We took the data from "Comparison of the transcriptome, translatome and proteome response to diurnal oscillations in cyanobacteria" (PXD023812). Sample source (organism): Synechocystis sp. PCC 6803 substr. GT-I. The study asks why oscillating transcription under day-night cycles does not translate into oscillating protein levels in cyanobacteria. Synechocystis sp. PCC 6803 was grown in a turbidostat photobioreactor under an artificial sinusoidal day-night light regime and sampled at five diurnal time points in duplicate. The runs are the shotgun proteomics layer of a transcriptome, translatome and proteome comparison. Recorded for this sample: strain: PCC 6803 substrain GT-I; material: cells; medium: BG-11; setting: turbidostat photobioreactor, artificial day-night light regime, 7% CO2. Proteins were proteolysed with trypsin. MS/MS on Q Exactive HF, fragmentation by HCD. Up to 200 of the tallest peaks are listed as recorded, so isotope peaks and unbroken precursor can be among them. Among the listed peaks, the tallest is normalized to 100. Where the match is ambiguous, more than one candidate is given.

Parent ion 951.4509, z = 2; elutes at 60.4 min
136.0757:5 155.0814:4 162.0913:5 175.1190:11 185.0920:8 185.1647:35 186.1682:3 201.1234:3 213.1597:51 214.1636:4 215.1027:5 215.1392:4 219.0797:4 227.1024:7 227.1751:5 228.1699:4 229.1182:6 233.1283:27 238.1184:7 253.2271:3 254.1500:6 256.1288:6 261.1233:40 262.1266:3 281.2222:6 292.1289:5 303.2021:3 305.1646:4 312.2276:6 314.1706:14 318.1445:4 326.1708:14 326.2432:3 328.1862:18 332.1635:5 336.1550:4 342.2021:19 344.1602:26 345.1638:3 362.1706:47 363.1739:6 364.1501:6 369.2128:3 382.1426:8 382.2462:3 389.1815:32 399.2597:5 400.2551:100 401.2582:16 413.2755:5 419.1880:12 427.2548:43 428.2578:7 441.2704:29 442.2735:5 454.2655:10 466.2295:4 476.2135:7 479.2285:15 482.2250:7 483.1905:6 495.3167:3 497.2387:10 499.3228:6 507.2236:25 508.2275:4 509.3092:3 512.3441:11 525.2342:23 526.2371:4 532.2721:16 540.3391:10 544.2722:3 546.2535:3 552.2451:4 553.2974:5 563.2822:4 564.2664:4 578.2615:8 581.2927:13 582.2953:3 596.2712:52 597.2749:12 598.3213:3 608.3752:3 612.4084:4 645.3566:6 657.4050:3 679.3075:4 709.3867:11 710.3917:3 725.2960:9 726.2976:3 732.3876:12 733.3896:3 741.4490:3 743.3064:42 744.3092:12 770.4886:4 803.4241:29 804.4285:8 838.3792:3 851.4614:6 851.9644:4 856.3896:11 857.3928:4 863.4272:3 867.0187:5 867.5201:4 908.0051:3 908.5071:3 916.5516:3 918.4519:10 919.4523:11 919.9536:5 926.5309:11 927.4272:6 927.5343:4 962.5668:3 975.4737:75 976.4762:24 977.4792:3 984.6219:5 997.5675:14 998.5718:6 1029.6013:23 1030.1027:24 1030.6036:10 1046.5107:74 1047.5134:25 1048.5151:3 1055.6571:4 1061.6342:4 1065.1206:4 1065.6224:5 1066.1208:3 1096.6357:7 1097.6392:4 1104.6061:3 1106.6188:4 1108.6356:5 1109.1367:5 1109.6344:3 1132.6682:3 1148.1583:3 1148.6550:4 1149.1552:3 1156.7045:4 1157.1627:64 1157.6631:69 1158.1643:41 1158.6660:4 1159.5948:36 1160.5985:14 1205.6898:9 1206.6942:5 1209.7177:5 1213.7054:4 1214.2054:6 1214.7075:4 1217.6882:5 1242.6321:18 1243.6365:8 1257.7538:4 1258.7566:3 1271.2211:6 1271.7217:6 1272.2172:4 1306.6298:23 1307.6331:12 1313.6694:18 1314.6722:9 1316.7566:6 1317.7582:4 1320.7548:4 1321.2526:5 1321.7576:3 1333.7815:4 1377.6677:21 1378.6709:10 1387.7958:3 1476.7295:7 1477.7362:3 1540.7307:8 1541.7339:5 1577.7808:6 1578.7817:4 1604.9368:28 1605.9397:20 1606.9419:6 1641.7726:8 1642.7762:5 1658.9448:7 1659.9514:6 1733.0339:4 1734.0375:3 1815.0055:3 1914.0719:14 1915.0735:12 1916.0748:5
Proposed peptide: [+26.0157]-YATYAM[+15.9949]LAGDASILDER (likely)
What each peak is: immonium Y (136.0757) | a1 (162.0913) | y1 (175.1190) | int SI (201.1234) | int AM[+15.9949] (219.0797) | int IL (227.1751) | int LD (229.1182) | a2 (233.1283) | b2 (261.1233) | b2 isotope (262.1266) | int ATY-H2O (318.1445) | int AM[+15.9949]L (332.1635) | int ATY (336.1550) | int ILD (342.2021) | b3-H2O (344.1602) | b3-H2O isotope (345.1638) | b3 (362.1706) | b3 isotope (363.1739) | int YAM[+15.9949] (382.1426) | y3 (419.1880) | int TYAM[+15.9949] (483.1905) | a4 (497.2387) | b4-H2O (507.2236) | b4-H2O isotope (508.2275) | b4 (525.2342) | b4 isotope (526.2371) | y4 (532.2721) | b5-H2O (578.2615) | b5 (596.2712) | b5 isotope (597.2749) | y5 (645.3566) | b6-CH4SO (679.3075) | b6-H2O (725.2960) | b6-H2O isotope (726.2976) | y6 (732.3876) | y6 isotope (733.3896) | b6 (743.3064) | b6 isotope (744.3092) | y7 (803.4241) | y7 isotope (804.4285) | b7-H2O (838.3792) | b7 (856.3896) | b7 isotope (857.3928) | b8-CH4SO (863.4272) | y8 (918.4519) | p-CH4SO(2+) (919.4523) | p-CH4SO(2+) isotope (919.9536) | b8 (927.4272) | y9 (975.4737) | y9 isotope (976.4762) | y9 2nd isotope (977.4792) | y10 (1046.5107) | y10 isotope (1047.5134) | y10 2nd isotope (1048.5151) | y11 (1159.5948) | y11 isotope (1160.5985) | y12-CH4SO (1242.6321) | y12-CH4SO isotope (1243.6365) | y12 (1306.6298) | y12 isotope (1307.6331) | y13-CH4SO (1313.6694) | y13-CH4SO isotope (1314.6722) | y13 (1377.6677) | y13 isotope (1378.6709) | y14-CH4SO (1476.7295) | y14-CH4SO isotope (1477.7362) | y14 (1540.7307) | y14 isotope (1541.7339) | y15-CH4SO (1577.7808) | y15-CH4SO isotope (1578.7817) | y15 (1641.7726) | y15 isotope (1642.7762)